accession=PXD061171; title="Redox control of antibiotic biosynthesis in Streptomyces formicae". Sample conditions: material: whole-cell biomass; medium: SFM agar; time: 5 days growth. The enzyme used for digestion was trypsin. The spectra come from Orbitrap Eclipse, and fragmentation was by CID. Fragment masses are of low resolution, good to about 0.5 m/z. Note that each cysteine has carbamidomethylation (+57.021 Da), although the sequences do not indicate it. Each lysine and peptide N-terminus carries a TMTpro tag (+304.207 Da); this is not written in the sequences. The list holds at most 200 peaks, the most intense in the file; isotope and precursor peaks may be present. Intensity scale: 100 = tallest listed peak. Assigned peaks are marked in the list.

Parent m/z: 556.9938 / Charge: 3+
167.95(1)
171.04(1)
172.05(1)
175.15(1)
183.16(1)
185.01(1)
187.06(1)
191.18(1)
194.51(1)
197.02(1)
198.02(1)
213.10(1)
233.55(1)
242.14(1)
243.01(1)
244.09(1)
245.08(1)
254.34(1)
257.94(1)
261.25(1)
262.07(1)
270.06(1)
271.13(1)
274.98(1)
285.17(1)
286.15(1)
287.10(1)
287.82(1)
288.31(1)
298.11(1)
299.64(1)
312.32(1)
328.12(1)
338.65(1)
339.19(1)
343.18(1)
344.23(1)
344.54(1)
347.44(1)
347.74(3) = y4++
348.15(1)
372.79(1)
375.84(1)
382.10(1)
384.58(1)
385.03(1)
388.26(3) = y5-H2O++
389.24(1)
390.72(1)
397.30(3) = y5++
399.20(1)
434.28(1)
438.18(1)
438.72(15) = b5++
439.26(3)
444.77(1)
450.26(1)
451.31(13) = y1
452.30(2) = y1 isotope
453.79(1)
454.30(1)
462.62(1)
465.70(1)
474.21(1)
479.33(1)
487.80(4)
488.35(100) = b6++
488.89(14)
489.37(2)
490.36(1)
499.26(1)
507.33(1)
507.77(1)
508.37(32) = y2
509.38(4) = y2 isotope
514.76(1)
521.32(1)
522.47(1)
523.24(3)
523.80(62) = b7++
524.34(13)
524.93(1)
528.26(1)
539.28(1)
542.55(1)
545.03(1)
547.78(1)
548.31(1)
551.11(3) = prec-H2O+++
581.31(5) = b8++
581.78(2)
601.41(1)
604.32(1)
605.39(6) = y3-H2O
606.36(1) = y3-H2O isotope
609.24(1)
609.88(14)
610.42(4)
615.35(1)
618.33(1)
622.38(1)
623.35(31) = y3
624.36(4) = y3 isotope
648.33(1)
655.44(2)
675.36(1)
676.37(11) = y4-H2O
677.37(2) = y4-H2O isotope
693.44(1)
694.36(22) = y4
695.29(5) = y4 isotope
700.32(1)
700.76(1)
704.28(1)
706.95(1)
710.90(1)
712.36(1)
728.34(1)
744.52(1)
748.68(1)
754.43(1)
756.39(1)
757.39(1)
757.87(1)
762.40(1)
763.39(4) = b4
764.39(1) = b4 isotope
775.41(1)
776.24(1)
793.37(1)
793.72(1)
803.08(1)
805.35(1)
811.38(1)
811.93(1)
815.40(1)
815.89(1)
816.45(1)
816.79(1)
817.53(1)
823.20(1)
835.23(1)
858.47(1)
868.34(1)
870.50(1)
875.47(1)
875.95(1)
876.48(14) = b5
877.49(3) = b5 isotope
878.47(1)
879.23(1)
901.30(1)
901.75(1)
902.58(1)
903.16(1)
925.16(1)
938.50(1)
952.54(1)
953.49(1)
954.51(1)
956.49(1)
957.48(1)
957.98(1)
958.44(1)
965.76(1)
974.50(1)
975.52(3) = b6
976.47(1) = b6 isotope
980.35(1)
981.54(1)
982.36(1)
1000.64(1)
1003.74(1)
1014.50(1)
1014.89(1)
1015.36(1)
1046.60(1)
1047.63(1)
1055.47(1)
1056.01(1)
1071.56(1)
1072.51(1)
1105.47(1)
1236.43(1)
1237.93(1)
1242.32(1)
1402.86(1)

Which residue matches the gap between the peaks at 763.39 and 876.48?
They sit 113.09 apart, and that matches leucine or isoleucine (L/I) (residue mass 113.08).

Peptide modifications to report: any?
No, none.

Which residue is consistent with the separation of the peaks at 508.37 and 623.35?
They sit 114.98 apart, and that matches aspartate (D) (residue mass 115.03).

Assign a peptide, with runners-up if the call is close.
* ETLDLVADGK - firm, 99%

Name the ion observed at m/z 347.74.
That peak, m/z 347.74, is y4++: the last 4 residues (ADGK), charge 2+.